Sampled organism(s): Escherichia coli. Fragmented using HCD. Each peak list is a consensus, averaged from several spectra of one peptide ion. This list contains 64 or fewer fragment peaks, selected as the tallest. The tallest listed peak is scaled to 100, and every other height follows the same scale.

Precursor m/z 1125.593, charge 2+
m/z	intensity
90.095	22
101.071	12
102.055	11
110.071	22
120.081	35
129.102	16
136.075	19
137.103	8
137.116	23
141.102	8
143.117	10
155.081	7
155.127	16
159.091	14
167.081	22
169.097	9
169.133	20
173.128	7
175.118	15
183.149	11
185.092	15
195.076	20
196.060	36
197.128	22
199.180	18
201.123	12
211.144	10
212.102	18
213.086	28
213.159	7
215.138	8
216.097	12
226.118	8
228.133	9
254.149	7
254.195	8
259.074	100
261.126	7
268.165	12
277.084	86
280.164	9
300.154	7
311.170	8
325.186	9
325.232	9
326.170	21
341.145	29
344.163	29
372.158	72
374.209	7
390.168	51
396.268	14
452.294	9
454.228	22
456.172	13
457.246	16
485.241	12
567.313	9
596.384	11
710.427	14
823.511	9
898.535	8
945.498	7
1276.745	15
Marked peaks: 155.127 y1, 254.195 y2, 325.232 y3, 396.268 y4, 596.384 y6, 710.427 y7, 823.511 y8, 277.084 b2, 390.168 b3, 137.116 y1-H2O, 213.086 b2-CH4SO, 259.074 b2-H2O, 326.170 b3-CH4SO, 372.158 b3-H2O, 485.241 b4-H2O, 102.055 a1, 300.154 internal-IAD, 341.145 internal-PNE, 374.209 internal-M[+15.9949]LI, 454.228 internal-PNEL, 456.172 internal-DPNE, 567.313 internal-PNELL
Putative peptide: EM[+15.9949]LIADGIDPNELLNSLAAVK[+8.0142] (very strong, 99%)
Formula: C91[13C]6H164N22[15N]2O34S; From protein: DNA-binding protein H-NS (hns, P0ACF8); Protein's organism: Escherichia coli